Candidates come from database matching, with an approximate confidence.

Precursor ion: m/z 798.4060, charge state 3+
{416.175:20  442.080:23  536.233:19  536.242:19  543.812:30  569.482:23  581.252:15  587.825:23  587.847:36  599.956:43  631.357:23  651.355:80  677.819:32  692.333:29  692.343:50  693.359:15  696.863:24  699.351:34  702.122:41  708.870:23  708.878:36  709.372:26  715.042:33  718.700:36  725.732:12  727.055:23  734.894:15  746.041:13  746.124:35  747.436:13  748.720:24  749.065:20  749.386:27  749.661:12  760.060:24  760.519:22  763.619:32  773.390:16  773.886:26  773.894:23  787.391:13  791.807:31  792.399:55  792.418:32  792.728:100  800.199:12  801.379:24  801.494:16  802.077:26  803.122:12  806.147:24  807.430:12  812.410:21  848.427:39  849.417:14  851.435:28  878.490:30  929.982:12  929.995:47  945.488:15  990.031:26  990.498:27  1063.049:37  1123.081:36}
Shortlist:
- DKGDKKTITVSQDEGVRPSTTM | 0.90
Modified residues: none
Chemical formula: C98H169N29O38S
Calculated monoisotopic mass: 2392.1904 Da
Share of listed intensity explained: 34%
Cleavages seen: 8 of 21
Order taken from the database: K2-D4, K5-V10, S11-Q12, G15-V16, P18-M22
Assignments: {"792.728": "precursor-NH3^3", "651.355": "b12^2", "792.399": "precursor-H2O^3", "692.343": "y6", "848.427": "y8", "1063.049": "b20-H2O^2", "543.812": "b10^2", "851.435": "b16^2", "709.372": "b13^2 iso1", "773.886": "b14^2 iso1", "760.060": "y21^3", "773.894": "b14^2 iso1", "708.870": "b13^2", "416.175": "b4", "536.242": "y5", "773.390": "b14^2"}

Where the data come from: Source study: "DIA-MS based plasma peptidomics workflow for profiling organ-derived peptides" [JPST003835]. The biological source of the sample is Mus musculus. Conditions of this sample: material: liver; extract: endogenous peptide extract. No protease digestion was performed before the peptides were measured. Recorded on timsTOF HT.